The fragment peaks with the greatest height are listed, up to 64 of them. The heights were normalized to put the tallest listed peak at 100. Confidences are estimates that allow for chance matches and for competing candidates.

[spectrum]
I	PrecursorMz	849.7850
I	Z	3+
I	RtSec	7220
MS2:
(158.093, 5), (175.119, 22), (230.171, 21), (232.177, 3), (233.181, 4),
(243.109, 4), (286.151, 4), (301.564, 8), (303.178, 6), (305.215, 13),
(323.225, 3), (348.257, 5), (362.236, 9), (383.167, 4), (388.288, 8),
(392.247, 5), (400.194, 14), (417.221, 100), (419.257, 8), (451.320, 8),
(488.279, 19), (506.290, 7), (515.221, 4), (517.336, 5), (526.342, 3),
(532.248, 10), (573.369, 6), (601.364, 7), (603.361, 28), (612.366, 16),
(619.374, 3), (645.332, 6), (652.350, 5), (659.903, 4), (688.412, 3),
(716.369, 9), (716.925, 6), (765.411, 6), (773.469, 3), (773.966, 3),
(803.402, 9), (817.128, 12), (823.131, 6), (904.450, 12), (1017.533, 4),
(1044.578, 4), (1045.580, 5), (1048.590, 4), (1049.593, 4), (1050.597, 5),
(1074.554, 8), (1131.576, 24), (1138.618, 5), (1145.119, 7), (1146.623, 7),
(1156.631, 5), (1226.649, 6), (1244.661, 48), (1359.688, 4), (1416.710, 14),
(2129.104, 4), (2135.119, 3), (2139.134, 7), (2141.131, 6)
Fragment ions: 158.09 is y1-NH3, 175.12 is y1, 243.11 is internal NQ, 286.15 is y2-NH3, 303.18 is y2, 305.22 is tag ion, 362.24 is b1, 400.19 is y3-NH3, 417.22 is y3, 419.26 is b2, 488.28 is b3-H3PO4, 515.22 is y4-NH3, 517.34 is b5-H3PO4 2+, 532.25 is y4, 601.36 is b4-H3PO4, 603.36 is b7-H3PO4 2+, 645.33 is y5, 652.35 is b7 2+, 659.90 is b8-H3PO4 2+, 688.41 is b9-H3PO4 2+, 716.37 is y6, 716.93 is b10-H3PO4 2+, 773.47 is b11-H3PO4 2+, 773.97 is b11-H3PO4 2+ 13C, 803.40 is y7, 817.13 is precursor-H3PO4 3+, 904.45 is y8, 1017.53 is y9, 1044.58 is y18-H3PO4 2+, 1074.55 is y10, 1131.58 is y11, 1226.65 is y12-H2O, 1244.66 is y12, 1359.69 is y13, 1416.71 is y14, 2129.10 is y17
Candidate peptides:
- [+304.2071]-GGS[+79.9663]LK[+304.2071]GDIGGLTSALDNQR (prob. 0.99)
Theoretical neutral mass: 2546.3351 Da; Taxon: Mus musculus; Precursor neutral mass: 2546.333 Da

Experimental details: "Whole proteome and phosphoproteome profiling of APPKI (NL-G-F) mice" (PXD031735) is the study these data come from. The biological material was derived from Mus musculus. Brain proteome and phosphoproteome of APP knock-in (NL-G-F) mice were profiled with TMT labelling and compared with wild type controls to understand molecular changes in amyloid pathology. The sample: material: brain. Peptides were generated by digestion with trypsin. Instrument: Q Exactive HF (fragmentation by HCD).